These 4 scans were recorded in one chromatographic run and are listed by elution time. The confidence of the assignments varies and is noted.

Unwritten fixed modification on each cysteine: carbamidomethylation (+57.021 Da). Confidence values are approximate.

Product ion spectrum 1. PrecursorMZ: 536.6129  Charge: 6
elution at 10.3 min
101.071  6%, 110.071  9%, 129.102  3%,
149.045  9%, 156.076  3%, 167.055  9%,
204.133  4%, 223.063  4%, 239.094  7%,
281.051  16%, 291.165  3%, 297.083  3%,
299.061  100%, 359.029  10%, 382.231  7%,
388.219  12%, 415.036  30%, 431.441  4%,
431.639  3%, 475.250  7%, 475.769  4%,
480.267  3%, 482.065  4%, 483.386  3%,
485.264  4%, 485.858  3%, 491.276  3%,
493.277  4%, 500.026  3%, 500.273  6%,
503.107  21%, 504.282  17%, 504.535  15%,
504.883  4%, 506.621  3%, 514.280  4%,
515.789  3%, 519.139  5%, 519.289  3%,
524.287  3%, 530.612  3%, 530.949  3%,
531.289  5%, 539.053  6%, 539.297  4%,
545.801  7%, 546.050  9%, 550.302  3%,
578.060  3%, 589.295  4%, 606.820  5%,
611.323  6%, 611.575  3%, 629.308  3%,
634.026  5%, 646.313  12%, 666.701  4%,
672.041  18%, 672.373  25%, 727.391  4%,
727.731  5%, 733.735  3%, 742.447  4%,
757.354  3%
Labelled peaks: y2 at 204.133, y3 at 291.165, y4 at 388.219, y5 at 475.250, y6 at 589.295, y7 at 646.313, b6 at 742.447, b17+++ at 634.026, b18+++ at 672.041, y1-H2O at 129.102, y8-NH3 at 757.354, Imm-Q at 101.071, Imm-H at 110.071, b18+++ isotope at 672.373
ID: HRVVIHHKGGKAHRGTQNPSQDQGNSPSGK (90%)
Theoretical neutral mass: 3213.6365 Da
Neutral mass: 3213.634 Da

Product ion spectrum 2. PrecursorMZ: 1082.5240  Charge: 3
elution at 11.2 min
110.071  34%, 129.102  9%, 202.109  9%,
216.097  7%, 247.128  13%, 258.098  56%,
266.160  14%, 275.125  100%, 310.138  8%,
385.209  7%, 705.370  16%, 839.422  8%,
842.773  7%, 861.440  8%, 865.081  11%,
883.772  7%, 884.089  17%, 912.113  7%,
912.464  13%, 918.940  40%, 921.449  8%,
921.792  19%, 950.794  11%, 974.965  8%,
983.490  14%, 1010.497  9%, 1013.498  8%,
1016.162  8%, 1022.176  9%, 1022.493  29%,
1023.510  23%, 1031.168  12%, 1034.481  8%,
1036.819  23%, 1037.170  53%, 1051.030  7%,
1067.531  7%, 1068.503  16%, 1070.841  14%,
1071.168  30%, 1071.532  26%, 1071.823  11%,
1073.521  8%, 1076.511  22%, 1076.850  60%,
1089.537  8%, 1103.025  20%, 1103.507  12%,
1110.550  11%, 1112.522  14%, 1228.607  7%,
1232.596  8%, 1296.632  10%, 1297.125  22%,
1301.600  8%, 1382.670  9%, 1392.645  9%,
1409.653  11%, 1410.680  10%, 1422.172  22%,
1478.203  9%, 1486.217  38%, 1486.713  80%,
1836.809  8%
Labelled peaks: y2 at 310.138, y8 at 839.422, y10 at 1023.510, y11 at 1110.550, y14 at 1409.653, y18 at 1836.809, y28++ at 1422.172, y29++ at 1486.217, b2 at 275.125, b13++ at 705.370, b16++ at 861.440, b17++ at 918.940, b20++ at 1068.503, b24++ at 1232.596, b25++ at 1296.632, y14-NH3 at 1392.645, b3-H2O at 385.209, b21-H2O++ at 1103.025, b21-NH3++ at 1103.507, a2 at 247.128, parent-H2O+++ at 1076.511, parent-NH3+++ at 1076.850, SQ internal at 216.097, HK internal at 266.160, Imm-H at 110.071, b25++ isotope at 1297.125, y29++ isotope at 1486.713
ID: HHKGGKAHRGTQNPSQDQGNSPSGKGISSQY (90%)
Theoretical neutral mass: 3244.5470 Da
Neutral mass: 3244.550 Da

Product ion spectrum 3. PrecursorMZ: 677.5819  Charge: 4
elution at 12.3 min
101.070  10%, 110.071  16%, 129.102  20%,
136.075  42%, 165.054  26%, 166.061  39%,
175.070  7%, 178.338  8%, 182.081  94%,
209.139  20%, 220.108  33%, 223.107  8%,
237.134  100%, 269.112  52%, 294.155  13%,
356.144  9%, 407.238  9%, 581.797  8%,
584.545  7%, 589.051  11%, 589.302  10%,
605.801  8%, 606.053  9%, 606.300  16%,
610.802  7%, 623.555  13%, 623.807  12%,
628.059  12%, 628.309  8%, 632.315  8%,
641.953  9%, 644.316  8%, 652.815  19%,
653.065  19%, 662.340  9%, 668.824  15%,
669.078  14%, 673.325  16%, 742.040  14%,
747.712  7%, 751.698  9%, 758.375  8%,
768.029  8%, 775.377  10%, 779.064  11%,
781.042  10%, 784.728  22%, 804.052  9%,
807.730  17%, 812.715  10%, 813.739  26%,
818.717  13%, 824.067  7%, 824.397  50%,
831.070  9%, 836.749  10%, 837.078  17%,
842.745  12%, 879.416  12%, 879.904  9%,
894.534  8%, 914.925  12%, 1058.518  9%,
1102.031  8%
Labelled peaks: y1 at 182.081, y2 at 269.112, y3 at 356.144, y12++ at 628.309, y18++ at 879.416, y19++ at 914.925, y25+++ at 824.397, y26++++ at 652.815, b2 at 237.134, b3 at 294.155, b4 at 407.238, b14++ at 662.340, b23+++ at 742.040, b24+++ at 784.728, b25+++ at 813.739, b26+++ at 842.745, b12-H2O++ at 589.302, a2 at 209.139, parent-NH3++++ at 673.325, SS internal at 175.070, Imm-Q at 101.070, Imm-H at 110.071, Imm-Y at 136.075, y26++++ isotope at 653.065
ID: VHGLSKEQASASGAQ[+0.9840]KGRTQGGSQSSY (60%) / VHGLSKEQASASGAQKGRTQ[+0.9840]GGSQSSY (15%) / VHGLSKEQASASGAQKGRTQGGSQ[+0.9840]SSY (15%)
Neutral mass: 2706.298 Da

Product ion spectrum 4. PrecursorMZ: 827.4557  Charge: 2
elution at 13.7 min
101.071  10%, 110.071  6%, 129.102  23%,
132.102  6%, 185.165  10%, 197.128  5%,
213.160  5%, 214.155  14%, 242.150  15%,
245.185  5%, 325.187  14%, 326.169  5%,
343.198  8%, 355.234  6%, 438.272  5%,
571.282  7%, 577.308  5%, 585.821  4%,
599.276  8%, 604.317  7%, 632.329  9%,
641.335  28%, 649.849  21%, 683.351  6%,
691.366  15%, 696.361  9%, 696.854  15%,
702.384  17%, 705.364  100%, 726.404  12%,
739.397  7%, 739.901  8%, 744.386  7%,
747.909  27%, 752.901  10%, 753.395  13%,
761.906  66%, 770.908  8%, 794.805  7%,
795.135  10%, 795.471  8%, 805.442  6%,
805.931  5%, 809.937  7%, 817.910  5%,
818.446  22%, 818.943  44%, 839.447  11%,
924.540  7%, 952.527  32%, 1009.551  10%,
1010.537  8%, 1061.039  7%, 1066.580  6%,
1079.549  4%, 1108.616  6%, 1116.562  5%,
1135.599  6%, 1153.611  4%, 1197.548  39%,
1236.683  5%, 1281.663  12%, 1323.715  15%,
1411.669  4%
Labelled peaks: y1 at 132.102, y2 at 245.185, y10 at 1108.616, y11 at 1236.683, y12 at 1323.715, y13++ at 726.404, b6 at 702.384, b7 at 839.447, b8 at 952.527, b9 at 1009.551, b10 at 1066.580, b11 at 1153.611, b11++ at 577.308, b12 at 1281.663, b12++ at 641.335, b13++ at 705.364, b14++ at 761.906, y3-H2O at 355.234, b11-H2O at 1135.599, b12-H2O++ at 632.329, b13-H2O++ at 696.361, b13-NH3++ at 696.854, b14-H2O++ at 752.901, b14-NH3++ at 753.395, a8 at 924.540, parent-H2O++ at 818.446, parent-NH3++ at 818.943, QL-CO internal at 214.155, QL internal at 242.150, Imm-Q at 101.071, Imm-H at 110.071
ID: TTKSQRHLGGSQQLL (99%)
Theoretical neutral mass: 1652.8958 Da
Neutral mass: 1652.897 Da

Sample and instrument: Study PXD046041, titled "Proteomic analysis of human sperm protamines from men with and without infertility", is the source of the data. The material is from Homo sapiens. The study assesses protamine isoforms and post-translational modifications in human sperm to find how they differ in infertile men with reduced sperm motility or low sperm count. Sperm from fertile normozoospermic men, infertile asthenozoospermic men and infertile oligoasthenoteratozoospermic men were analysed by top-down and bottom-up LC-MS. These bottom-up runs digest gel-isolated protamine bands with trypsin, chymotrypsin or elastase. Conditions of this sample: material: sperm; extract: acid-extracted protamines, gel bands of protamine 1 and 2. The digest was prepared with chymotrypsin. The instrument in this experiment was Orbitrap Fusion Lumos.